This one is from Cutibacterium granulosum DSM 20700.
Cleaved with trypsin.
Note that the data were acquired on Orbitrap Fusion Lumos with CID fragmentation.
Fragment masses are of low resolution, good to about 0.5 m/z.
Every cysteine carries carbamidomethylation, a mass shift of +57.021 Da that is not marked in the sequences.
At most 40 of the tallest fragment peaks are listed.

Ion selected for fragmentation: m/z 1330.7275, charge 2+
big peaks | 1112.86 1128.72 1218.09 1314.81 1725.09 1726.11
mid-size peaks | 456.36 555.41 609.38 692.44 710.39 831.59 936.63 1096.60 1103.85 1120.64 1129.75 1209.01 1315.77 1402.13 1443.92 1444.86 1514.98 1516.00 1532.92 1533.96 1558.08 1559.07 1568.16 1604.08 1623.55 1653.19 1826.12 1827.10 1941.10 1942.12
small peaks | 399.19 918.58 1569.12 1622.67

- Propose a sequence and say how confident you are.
  LLPLPWDTPLAEWPAEYLVALPR (0.99)

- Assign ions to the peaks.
  456.36 (y4); 555.41 (y5); 831.59 (y7); 1128.72 (y10); 1314.81 (y11); 1443.92 (y12); 1514.98 (y13); 1725.09 (y15); 1826.12 (y16); 1941.10 (y17); 1112.86 (y19^2); 1218.09 (y21^2); 936.63 (b8); 1532.92 (b13); 1103.85 (y19-H2O^2); 1209.01 (y21-H2O^2); 918.58 (b8-H2O); 692.44 (a6); 1129.75 (y10+i); 1315.77 (y11+i); 1444.86 (y12+i); 1516.00 (y13+i); 1533.96 (b13+i); 1726.11 (y15+i); 1827.10 (y16+i); 1942.12 (y17+i)

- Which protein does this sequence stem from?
  Lipopolysaccharide kinase (H641_04703, U1EZ18), residues 13 to 35 (shared; other genes: 1).

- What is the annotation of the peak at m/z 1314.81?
  m/z 1314.81 is identified as y11, representing the last 11 residues (WPAEYLVALPR), charge 1+.